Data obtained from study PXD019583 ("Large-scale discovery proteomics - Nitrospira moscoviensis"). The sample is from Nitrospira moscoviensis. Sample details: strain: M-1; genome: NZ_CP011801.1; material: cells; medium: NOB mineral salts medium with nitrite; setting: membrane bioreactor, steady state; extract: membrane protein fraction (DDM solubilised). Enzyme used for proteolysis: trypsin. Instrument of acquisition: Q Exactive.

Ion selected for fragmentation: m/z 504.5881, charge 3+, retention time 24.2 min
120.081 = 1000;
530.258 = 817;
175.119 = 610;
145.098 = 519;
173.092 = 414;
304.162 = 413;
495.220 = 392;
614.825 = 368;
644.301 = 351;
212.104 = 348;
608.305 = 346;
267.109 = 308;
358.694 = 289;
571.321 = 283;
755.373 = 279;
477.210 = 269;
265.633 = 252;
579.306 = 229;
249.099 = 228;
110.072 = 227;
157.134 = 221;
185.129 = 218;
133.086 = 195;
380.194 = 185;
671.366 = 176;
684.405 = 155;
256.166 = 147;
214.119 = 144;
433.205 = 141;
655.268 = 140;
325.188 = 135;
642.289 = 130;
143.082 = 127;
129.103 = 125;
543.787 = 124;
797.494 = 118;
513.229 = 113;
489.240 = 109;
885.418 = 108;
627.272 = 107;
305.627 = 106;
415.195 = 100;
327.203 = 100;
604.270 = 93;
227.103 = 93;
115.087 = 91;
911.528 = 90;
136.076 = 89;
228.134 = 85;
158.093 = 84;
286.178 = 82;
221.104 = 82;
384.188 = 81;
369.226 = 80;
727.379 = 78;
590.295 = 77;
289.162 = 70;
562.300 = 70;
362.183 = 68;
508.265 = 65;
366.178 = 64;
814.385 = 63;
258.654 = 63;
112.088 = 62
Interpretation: EHIDIFINPEER [99%]
Modifications: none
Chemical formula: C67H102N18O22
Calculated monoisotopic mass: 1510.7416 Da
Error: +0.6 ppm
Backbone bonds with an ion: 10 of 11
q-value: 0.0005
Organism: Nitrospira moscoviensis
Neutral mass: 1510.742 Da
Residues whose order the peaks leave open: E1-H2
Ions assigned:
ion	m/z
y1	175.119
y2	304.162
y3	433.205
y4	530.258
y4++	265.633
y5	644.301
b2	267.109
b3	380.194
b4	495.220
b5	608.305
b6	755.373
y1-NH3	158.093
y3-H2O	415.195
y4-NH3	513.229
y5-NH3	627.272
b2-H2O	249.099
b3-H2O	362.183
b4-H2O	477.210
b5-H2O	590.295
a6	727.379
int NP	212.104
int PE	227.103
int IN	228.134
int INP	325.188
int HID	366.178
Imm-H	110.072
Imm-R-NH3	112.088
Imm-F	120.081